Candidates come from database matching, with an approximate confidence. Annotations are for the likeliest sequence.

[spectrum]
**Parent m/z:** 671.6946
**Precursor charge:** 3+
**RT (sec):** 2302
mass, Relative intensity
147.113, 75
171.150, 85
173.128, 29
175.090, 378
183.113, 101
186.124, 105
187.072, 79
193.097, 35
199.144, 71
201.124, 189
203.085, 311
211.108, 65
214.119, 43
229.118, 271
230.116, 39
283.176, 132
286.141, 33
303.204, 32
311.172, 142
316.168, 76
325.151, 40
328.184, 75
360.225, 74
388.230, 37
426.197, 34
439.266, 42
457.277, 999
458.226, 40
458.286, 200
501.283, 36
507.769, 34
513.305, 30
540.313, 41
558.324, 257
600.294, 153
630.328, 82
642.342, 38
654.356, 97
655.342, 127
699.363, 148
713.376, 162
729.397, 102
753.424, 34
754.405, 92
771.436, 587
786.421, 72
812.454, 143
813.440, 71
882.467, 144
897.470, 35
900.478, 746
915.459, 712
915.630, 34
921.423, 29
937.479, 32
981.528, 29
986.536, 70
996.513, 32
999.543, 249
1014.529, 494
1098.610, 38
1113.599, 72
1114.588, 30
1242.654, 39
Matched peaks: 147.113 is y1 +K | 303.204 is y3 +GV | 360.225 is y4 +G | 457.277 is y5 +P | 558.324 is y6 +T | 771.436 is y8 +VN | 900.478 is y9 +E | 999.543 is y10 +V | 1098.610 is y11 +V | 203.085 is b2 +AM | 316.168 is b3 +I | 501.283 is b5 +GK | 630.328 is b6 +E | 729.397 is b7 +V | 786.421 is b8 +G | 915.459 is b9 +E | 1014.529 is b10 +V | 507.769 is b10²⁺ | 1113.599 is b11 +V | 540.313 is y6-H2O | 654.356 is y7-H2O | 655.342 is y7-NH3 | 753.424 is y8-H2O | 754.405 is y8-NH3 | 882.467 is y9-H2O | 981.528 is y10-H2O | 996.513 is b10-H2O | 175.090 is a2 | 986.536 is a10 | 171.150 is int(VV-CO) | 186.124 is int(GK) | 187.072 is int(GE) | 199.144 is int(VV) | 201.124 is int(EV-CO) | 211.108 is int(EV-H2O) | 214.119 is int(VN) | 229.118 is int(EV) | 286.141 is int(EVG) | 311.172 is int(PGGV)
Proposed sequence: AMIGKEVGEVVEVNTPGGVK [0.99]
Modifications: none; Molecular formula: C87H149N23O29S; Calculated monoisotopic mass: 2012.0612 Da; Precursor mass error: +0.4 ppm; Bonds covered: 15 of 19; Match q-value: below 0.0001; Protein match: Transcription elongation factor GreA (greA, B8H1V7); Position in protein: 128-147; Protein's organism: Caulobacter vibrioides; Observed mass: 2012.062 Da; Residues the ladder does not order: A1-M2, G4-K5, V13-N14, G18-V19

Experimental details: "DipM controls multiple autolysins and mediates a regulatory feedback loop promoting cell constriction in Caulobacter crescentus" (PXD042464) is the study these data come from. The sample analysed here came from Caulobacter vibrioides. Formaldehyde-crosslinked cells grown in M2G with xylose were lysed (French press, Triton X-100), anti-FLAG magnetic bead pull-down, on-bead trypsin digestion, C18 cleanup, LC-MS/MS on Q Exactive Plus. Conditions of this sample: strain: NA1000 derivative; material: cells; extract: anti-FLAG co-immunoprecipitation after formaldehyde crosslinking. Cleavage enzyme: trypsin. The measurements used Q Exactive Plus as the mass spectrometer and HCD for fragmentation.